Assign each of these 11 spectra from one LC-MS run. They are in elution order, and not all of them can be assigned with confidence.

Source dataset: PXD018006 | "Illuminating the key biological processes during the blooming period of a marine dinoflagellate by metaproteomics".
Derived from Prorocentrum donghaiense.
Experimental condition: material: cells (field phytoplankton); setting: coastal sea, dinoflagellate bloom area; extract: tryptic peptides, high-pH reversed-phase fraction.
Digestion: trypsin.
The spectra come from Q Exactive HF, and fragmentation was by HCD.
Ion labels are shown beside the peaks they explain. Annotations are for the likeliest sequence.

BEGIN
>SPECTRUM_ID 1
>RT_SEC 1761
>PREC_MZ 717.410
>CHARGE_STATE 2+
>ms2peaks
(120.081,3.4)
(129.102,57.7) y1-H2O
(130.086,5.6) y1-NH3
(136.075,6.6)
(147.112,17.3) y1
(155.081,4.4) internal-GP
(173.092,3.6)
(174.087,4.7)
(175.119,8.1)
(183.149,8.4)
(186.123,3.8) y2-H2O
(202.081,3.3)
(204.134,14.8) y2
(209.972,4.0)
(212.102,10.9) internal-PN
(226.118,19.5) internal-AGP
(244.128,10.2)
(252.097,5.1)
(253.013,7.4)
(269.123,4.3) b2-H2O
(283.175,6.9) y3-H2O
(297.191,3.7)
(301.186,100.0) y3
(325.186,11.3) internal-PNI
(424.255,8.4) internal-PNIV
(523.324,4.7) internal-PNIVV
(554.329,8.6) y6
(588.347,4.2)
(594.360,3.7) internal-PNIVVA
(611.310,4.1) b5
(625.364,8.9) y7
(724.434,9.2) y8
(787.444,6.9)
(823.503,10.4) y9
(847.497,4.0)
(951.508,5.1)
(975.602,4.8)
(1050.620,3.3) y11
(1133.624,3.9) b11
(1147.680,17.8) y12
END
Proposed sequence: [Carbamyl]-DKPNIVVAGPVPGK - 0.90
Mods: carbamylation on the N-terminus
Monoisotopic mass: 1432.8038 Da
Bond coverage: 9 of 13

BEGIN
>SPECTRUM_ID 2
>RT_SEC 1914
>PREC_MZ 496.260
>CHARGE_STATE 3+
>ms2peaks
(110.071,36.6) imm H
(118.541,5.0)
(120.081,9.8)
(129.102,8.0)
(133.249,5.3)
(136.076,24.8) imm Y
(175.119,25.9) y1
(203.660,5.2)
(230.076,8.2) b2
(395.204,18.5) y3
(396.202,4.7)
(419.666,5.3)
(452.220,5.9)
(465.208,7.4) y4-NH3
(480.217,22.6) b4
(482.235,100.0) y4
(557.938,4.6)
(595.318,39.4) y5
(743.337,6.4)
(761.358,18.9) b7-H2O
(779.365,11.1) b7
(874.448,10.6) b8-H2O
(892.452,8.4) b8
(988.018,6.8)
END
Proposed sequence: N[Deamidated]NIHPTTIISGYR - 0.70; or NN[Deamidated]IHPTTIISGYR - 0.25
The site of the modification is ambiguous.

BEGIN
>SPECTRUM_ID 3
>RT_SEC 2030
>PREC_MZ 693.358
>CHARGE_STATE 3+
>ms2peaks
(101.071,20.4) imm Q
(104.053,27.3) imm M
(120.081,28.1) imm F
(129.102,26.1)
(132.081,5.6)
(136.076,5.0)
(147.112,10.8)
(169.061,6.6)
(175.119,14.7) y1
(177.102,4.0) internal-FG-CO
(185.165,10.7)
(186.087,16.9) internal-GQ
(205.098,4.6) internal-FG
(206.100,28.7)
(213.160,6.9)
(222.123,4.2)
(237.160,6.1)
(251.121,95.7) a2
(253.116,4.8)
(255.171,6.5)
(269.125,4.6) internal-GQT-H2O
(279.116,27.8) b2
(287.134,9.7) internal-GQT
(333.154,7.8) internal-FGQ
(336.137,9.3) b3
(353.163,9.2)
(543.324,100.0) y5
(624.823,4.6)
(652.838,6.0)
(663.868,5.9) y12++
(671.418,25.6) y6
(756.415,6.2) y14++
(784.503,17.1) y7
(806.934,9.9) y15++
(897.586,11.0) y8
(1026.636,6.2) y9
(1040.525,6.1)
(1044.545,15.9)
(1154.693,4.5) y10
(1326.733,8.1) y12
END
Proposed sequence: MFGQTGQGDQELLKPGLTR as its M+2 isotope - 0.99
Mods: none
Monoisotopic mass: 2075.0470 Da
Bond coverage: 12 of 18

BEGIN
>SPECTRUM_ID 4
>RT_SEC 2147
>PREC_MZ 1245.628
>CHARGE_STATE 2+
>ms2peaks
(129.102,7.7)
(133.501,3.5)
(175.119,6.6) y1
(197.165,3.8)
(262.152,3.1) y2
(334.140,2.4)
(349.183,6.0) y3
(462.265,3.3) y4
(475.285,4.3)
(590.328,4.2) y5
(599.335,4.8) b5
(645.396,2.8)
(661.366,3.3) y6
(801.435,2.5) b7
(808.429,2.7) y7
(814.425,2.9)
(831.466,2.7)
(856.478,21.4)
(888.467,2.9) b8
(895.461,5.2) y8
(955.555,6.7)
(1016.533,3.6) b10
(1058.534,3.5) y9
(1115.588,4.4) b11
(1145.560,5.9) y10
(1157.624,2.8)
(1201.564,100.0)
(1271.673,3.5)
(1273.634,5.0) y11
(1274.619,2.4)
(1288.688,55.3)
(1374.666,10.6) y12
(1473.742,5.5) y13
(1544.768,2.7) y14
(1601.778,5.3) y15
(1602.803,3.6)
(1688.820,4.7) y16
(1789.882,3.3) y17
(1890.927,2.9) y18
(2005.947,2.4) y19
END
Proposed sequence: KILEDTTSGAVTQSYSFAQLSSR as its M+1 isotope - 0.99
Mods: none
Monoisotopic mass: 2488.2445 Da
Bond coverage: 19 of 22

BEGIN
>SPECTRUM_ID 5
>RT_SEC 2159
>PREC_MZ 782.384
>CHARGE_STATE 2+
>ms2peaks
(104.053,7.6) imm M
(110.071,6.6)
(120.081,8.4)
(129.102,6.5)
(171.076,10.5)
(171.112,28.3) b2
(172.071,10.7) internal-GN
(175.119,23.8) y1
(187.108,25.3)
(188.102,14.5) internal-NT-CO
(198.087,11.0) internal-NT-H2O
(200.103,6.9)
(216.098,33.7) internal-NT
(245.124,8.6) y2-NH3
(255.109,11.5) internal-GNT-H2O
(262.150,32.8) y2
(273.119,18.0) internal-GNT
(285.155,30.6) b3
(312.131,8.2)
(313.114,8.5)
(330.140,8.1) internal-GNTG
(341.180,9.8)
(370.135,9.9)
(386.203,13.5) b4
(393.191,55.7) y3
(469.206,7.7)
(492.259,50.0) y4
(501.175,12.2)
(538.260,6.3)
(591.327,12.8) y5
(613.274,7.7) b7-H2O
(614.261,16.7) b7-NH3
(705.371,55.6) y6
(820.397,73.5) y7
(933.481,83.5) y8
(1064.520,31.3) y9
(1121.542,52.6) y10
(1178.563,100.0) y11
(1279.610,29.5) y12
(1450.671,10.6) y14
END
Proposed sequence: IGNTGGMLDNVVMSR - 0.75

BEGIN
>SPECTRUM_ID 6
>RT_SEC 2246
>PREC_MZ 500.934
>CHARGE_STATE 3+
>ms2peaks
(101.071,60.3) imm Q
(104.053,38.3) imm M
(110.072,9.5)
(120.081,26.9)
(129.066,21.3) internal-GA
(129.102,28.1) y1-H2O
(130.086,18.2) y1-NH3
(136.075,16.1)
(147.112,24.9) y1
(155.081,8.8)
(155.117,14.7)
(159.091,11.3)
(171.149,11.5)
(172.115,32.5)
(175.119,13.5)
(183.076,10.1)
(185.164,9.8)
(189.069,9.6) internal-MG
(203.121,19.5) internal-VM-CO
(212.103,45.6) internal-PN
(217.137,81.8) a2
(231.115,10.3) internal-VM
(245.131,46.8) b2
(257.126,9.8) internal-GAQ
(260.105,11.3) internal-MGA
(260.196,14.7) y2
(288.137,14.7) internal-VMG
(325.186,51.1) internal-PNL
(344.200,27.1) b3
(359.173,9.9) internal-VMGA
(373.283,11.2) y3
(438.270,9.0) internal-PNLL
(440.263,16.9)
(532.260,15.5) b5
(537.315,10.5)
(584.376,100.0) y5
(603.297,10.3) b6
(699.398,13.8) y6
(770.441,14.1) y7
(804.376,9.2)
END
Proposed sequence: MIVMGAQADPNLLK - 0.75

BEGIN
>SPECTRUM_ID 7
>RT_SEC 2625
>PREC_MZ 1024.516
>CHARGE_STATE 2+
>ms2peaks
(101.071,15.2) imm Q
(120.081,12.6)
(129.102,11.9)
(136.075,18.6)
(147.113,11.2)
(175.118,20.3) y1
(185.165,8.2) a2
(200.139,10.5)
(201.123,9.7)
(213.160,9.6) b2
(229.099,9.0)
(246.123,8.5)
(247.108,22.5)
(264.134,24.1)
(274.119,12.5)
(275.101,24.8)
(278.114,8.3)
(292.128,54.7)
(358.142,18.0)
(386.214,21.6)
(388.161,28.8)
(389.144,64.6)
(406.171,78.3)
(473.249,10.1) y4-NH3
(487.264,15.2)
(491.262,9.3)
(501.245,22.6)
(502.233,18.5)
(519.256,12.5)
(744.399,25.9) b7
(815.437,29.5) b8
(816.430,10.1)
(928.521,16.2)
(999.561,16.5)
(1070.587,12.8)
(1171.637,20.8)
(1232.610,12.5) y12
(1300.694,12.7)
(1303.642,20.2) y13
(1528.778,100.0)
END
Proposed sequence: VLVDM[Oxidation]AVASGNQAAVDALMR as its M+1 isotope - 0.55

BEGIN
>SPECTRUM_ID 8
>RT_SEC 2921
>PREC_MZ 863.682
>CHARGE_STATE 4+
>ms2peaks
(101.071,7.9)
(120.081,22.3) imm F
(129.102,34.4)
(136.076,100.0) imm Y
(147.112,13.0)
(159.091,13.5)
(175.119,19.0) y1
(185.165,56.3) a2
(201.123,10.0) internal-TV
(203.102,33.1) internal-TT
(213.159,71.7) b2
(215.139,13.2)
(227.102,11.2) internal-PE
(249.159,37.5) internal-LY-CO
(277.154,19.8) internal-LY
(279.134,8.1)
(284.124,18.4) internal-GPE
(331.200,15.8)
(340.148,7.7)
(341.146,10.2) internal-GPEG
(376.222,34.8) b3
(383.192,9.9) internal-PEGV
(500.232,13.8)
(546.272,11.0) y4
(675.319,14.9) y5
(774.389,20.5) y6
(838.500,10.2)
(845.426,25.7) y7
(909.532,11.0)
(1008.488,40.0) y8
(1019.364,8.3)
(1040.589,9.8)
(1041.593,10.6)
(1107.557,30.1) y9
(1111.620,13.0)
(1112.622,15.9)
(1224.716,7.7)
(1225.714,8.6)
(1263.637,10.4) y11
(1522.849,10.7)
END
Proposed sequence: VLYLGGASGTTVSHVSDM[Oxidation]IGPEGVVYAVEFSHR as its M+1 isotope - 0.75; or VLYLGGASGTTVSH[Oxidation]VSDMIGPEGVVYAVEFSHR as its M+1 isotope - 0.10; or VLYLGGASGTTVSHVSDMIGP[Oxidation]EGVVYAVEFSHR as its M+1 isotope - 0.05
The site of the modification is ambiguous.

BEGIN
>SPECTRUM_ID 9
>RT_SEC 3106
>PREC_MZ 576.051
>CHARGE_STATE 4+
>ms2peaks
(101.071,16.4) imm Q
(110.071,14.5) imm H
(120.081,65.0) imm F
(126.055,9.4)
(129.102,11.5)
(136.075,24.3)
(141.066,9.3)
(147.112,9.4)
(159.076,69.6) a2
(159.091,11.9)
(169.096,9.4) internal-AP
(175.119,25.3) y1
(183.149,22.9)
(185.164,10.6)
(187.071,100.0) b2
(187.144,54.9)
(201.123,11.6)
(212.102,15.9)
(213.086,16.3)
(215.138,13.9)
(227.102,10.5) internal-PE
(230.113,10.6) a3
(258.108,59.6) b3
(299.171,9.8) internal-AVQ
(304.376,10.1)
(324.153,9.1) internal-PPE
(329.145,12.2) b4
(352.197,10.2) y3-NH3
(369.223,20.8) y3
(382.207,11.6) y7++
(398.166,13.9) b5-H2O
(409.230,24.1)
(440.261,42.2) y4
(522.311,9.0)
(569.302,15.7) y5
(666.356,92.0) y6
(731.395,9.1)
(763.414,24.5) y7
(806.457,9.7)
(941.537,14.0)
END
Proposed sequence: DAAASAVQAVLHGFGAAPPEAPPR as its M+1 isotope - 0.90
Mods: none
Monoisotopic mass: 2299.1709 Da
Bond coverage: 9 of 23

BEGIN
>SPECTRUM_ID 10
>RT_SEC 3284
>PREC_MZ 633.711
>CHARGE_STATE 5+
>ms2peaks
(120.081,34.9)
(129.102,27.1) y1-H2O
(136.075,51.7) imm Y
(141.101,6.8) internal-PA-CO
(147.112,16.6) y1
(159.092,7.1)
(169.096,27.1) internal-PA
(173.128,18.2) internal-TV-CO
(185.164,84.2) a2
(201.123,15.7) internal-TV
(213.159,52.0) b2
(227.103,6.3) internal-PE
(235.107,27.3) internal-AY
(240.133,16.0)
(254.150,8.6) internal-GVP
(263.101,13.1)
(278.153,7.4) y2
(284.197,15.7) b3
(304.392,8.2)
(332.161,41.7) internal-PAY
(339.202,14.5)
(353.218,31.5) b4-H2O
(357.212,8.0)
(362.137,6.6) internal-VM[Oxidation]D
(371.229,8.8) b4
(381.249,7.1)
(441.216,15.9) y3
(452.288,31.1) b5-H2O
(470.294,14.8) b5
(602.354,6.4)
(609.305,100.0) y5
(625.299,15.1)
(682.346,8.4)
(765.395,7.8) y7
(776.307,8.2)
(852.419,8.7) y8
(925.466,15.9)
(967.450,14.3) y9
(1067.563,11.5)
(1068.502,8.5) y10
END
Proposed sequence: VIASVPESTVM[Oxidation]DVYNSVSSITDSGVPAYMK as its M+2 isotope - 0.75; or VIASVP[Oxidation]ESTVMDVYNSVSSITDSGVPAYMK as its M+2 isotope - 0.05; or VIASVPESTVM[Oxidation]DVYN[Deamidated]SVSSITDSGVPAYMK as its M+1 isotope - 0.05

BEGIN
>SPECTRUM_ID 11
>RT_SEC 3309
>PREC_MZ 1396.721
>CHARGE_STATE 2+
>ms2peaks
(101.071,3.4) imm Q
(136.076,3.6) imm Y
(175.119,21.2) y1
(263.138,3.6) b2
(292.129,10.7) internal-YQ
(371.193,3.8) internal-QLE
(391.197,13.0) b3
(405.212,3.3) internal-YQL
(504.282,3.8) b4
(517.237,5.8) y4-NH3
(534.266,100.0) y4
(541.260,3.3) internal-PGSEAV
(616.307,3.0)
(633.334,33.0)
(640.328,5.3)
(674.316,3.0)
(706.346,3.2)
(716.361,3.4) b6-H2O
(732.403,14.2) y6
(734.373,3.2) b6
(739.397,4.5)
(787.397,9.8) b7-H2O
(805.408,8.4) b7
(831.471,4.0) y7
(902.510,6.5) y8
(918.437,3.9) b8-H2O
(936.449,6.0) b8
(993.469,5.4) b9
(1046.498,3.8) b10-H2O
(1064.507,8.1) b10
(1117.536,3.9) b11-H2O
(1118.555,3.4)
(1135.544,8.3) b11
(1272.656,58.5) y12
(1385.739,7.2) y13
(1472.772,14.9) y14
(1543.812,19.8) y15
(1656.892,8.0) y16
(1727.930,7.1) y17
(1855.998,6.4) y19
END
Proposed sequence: VYQLETAMGAAIASLPGSEAVVVPFDR as its M+1 isotope - 0.99
Mods: none
Monoisotopic mass: 2790.4262 Da
Bond coverage: 18 of 26